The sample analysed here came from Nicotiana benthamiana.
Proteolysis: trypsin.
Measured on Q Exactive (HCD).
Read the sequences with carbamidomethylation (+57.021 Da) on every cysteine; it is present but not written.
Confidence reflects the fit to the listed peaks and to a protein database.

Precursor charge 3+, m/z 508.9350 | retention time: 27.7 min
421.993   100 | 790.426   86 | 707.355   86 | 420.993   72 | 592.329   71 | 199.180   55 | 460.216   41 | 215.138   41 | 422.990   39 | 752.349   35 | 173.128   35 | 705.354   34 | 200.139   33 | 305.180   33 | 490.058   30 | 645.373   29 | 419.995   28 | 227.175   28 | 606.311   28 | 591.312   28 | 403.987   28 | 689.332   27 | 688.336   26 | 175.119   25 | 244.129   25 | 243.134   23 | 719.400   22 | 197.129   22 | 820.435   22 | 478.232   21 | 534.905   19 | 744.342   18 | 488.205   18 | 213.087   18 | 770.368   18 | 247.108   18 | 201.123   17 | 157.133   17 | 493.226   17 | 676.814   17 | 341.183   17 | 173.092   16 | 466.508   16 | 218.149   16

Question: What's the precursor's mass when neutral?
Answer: 1523.783 Da [(m/z − 1.00728) × 3].

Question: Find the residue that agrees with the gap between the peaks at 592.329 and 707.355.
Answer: The observed gap, 115.026, agrees with the residue mass of aspartate (D), 115.027.

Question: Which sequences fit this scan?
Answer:
#1 KDFSINLDSSISAK	99%

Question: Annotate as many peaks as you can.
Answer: {"200.139": "y2-H2O", "201.123": "y2-NH3", "218.149": "y2", "244.129": "b2", "305.180": "y3", "460.216": "b4-H2O", "478.232": "b4", "591.312": "b5", "592.329": "y6", "705.354": "b6", "707.355": "y7", "820.435": "y8"}

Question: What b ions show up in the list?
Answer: b2, b4, b5 and b6.

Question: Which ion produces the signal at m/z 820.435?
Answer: Ion y8 is the peak at m/z 820.435: the last 8 residues (LDSSISAK), charge 1+.

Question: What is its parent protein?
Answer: Translocase of chloroplast 159, chloroplastic isoform X1 (LOC104230719, A0A1U7WTH0, Nicotiana sylvestris), residues 1279 to 1292 (shared; other genes: 3).

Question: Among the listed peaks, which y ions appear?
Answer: y2, y3, y6, y7 and y8.